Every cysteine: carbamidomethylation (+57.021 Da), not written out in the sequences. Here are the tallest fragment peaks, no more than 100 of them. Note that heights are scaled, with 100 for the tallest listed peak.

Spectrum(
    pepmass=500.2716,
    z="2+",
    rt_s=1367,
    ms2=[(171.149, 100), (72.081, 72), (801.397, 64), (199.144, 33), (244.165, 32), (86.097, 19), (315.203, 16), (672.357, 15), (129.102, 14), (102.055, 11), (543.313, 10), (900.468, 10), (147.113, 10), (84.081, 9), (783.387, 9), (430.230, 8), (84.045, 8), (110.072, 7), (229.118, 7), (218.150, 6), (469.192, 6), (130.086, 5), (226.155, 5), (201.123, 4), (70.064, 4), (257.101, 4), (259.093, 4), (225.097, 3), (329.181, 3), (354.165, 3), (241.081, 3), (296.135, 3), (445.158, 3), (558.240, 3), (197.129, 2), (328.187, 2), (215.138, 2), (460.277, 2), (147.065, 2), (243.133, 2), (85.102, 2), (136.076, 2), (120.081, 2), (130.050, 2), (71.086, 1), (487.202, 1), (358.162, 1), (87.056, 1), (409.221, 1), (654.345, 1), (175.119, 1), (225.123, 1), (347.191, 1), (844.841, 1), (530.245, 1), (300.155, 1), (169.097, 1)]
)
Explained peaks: 147.11 [y1], 244.17 [y2], 315.20 [y3], 430.23 [y4], 543.31 [y5], 672.36 [y6], 801.40 [y7], 900.47 [y8], 199.14 [b2], 328.19 [b3], 129.10 [y1-18], 130.09 [y1-17], 226.16 [y2-18], 654.35 [y6-18], 783.39 [y7-18], 171.15 [a2], 169.10 [int(AP)], 201.12 [int(VE-28)], 215.14 [int(EL-28)], 225.12 [int(EL-18)], 229.12 [int(VE)], 241.08 [int(EE-18)], 243.13 [int(EL)], 259.09 [int(EE)], 300.16 [int(LDA)], 358.16 [int(VEE)], 487.20 [int(EELD)], 70.06 [imm P], 72.08 [imm V], 84.05 [imm E-18], 84.08 [imm K-17], 86.10 [imm L/I], 102.06 [imm E]
Peptide: VVEELDAPK (confident)
Calculated mass: 998.5284 Da | Bonds covered: 8 of 8 | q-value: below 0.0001 | Protein match: Xaa-Pro aminopeptidase (SMACR_02260, A0A8S8ZKV1) | Observed mass: 998.529 Da | Order taken from the database: none

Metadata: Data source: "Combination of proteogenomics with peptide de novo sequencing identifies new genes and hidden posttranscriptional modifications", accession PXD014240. Origin (species): Sordaria macrospora. The sample: strain: R19027 (wild type); genotype: wild type; genome: PRJNA391581; material: mycelium; time: 7 days; medium: BMM liquid medium; method: trypsin digestion, pH 8. Proteolysis: trypsin.